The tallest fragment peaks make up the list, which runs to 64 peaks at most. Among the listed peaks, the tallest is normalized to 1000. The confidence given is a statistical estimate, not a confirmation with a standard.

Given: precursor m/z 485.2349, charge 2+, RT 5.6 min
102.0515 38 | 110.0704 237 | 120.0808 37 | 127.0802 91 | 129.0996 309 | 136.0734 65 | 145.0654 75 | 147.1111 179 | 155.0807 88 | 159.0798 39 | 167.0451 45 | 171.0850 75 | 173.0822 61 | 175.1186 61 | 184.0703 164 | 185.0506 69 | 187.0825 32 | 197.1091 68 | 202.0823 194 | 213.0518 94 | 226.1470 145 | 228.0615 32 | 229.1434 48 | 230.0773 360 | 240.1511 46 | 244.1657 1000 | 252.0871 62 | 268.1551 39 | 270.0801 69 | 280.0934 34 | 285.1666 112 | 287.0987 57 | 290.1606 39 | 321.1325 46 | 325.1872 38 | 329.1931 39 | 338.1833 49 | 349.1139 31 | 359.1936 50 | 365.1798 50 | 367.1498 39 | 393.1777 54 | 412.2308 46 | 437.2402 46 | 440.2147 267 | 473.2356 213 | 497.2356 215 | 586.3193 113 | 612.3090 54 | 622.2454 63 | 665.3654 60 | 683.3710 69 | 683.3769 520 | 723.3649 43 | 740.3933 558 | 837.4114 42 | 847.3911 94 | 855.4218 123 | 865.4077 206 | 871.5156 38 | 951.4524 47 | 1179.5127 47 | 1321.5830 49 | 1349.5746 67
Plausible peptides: {"NDGPINDPK": "firm, 99%"}
Error: -1.1 ppm; Intensity explained: 51%; Observed mass: 968.455 Da; Order taken from the database: none
Matched peaks:
y1	147.11
int GP	155.08
a2	202.08
b2-NH3	213.05
b2	230.08
y2	244.17
b3	287.10
int PIN	325.19
y3	359.19
int PIND	440.21
y4	473.24
b5	497.24
y5	586.32
y6-H2O	665.37
y6	683.37
y7-NH3	723.36
y7	740.39
y8-H2O	837.41
y8	855.42

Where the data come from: The protein sample was treated with trypsin for digestion.